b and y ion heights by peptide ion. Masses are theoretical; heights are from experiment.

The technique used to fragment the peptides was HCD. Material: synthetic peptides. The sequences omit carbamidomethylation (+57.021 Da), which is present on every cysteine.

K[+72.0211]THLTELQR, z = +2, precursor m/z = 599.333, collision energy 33
646.352 (100)(y5)  759.436 (96)(y6)  448.751 (95)(y7++)  896.495 (67)(y7)
439.230 (28)(b3)  175.119 (23)(y1)  499.275 (21)(y8++)  997.543 (20)(y8)
416.262 (16)(y3)  545.304 (15)(y4)  552.314 (12)(b4)  302.171 (9)(b2)
895.488 (7)(b7)  782.404 (7)(b6)  303.178 (6)(y2)  653.362 (4)(b5)
1023.547 (4)(b8)  391.706 (1)(b6++)

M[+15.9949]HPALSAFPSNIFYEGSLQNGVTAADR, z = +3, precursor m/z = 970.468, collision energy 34
871.413 (100)(b8)  1188.597 (78)(y12)  931.459 (54)(y9)  803.401 (46)(y8)
175.119 (45)(y1)  533.268 (41)(y5)  1317.639 (41)(y13)  1480.703 (38)(y14)
1169.541 (32)(b11)  641.816 (31)(b12++)  689.358 (30)(y7)  1131.575 (29)(y11)
1044.543 (28)(y10)  285.102 (22)(b2)  724.345 (21)(b7)  1627.771 (21)(y15)
432.220 (20)(y4)  1282.625 (19)(b12)  585.274 (16)(b11++)  566.276 (16)(b5)
361.183 (14)(y3)  453.191 (9)(b4)  290.146 (9)(y2)  1429.693 (8)(b13)
1055.498 (8)(b10)  528.253 (6)(b10++)  632.336 (5)(y6)  653.308 (5)(b6)
796.882 (5)(b14++)  1264.624 (4)(y24++)  1592.757 (4)(b14)

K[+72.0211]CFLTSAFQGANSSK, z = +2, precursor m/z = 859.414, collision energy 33
1097.522 (100)(y11)  563.278 (77)(y6)  996.474 (70)(y10)  1155.550 (65)(b9)
838.405 (51)(y8)  1357.675 (47)(y13)  909.442 (43)(y9)  1210.606 (39)(y12)
691.337 (30)(y7)  435.220 (29)(y4)  621.307 (22)(b4)  234.145 (19)(y2)
147.113 (18)(y1)  506.257 (15)(y5)  1212.572 (13)(b10)  321.177 (12)(y3)
742.846 (6)(b13++)

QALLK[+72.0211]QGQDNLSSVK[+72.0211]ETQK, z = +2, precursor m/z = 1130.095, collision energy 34
313.187 (100)(b3)  705.378 (73)(y5)  1505.744 (54)(y13)  200.103 (45)(b2)
978.510 (43)(y8)  376.219 (39)(y3)  505.262 (34)(y4)  891.478 (30)(y7)
1320.664 (22)(y11)  426.271 (20)(b4)  1205.637 (18)(y10)  1091.594 (18)(y9)
804.446 (17)(y6)  1633.803 (12)(y14)  275.171 (11)(y2)  1833.919 (11)(y15)
626.387 (10)(b5)  1448.723 (7)(y12)  754.446 (6)(b6)  147.113 (5)(y1)

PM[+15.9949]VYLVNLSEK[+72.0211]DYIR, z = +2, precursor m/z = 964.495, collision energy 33
245.095 (100)(b2)  1209.611 (95)(y9)  1308.679 (85)(y10)  344.164 (71)(b3)
1421.763 (57)(y11)  982.484 (52)(y7)  1584.827 (42)(y12)  507.227 (37)(b4)
451.266 (37)(y3)  1683.895 (36)(y13)  175.119 (27)(y1)  1095.568 (26)(y8)
620.311 (21)(b5)  719.380 (11)(b6)  766.409 (11)(y5)  895.452 (9)(y6)
288.203 (7)(y2)  566.293 (7)(y4)  833.423 (3)(b7)

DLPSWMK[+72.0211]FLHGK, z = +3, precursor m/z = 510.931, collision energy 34
341.193 (100)(y3)  932.502 (81)(y7)  801.462 (66)(y6)  601.346 (53)(y5)
413.203 (53)(b4)  204.134 (49)(y2)  1205.614 (49)(y9)  1118.582 (32)(y8)
229.118 (28)(b2)  454.277 (25)(y4)  651.837 (24)(y10++)  559.794 (13)(y8++)
466.755 (13)(y7++)  603.310 (12)(y9++)  171.100 (6)(y3++)  401.235 (6)(y6++)
147.113 (5)(y1)

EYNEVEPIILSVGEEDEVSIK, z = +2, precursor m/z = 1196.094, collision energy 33
1005.474 (100)(y9)  1191.574 (78)(y11)  407.156 (78)(b3)  1627.879 (75)(y15)
536.199 (69)(b4)  1304.658 (54)(y12)  347.229 (45)(y3)  575.340 (36)(y5)
446.297 (35)(y4)  819.409 (33)(y7)  293.113 (29)(b2)  635.267 (27)(b5)
948.452 (24)(y8)  1104.542 (23)(y10)  147.113 (21)(y1)  690.367 (19)(y6)
1417.742 (18)(y13)  1756.922 (16)(y16)  764.310 (14)(b6)  260.197 (11)(y2)

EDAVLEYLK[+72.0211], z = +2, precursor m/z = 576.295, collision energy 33
737.408 (100)(y5)  624.324 (42)(y4)  245.077 (23)(b2)  836.476 (21)(y6)
907.513 (21)(y7)  316.114 (18)(b3)  1022.540 (7)(y8)  369.208 (3)(y5++)
415.182 (3)(b4)  418.742 (1)(y6++)

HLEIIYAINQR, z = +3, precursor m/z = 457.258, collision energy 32
601.342 (100)(y5)  417.220 (96)(y3)  493.277 (85)(b4)  530.305 (83)(y4)
606.361 (81)(b5)  764.405 (54)(y6)  175.119 (37)(y1)  251.150 (36)(b2)
380.193 (29)(b3)  769.424 (26)(b6)  303.178 (15)(y2)  840.461 (13)(b7)
439.248 (8)(y7++)  247.142 (4)(b4++)  265.656 (3)(y4++)  382.706 (2)(y6++)
303.684 (1)(b5++)  301.174 (1)(y5++)  420.734 (1)(b7++)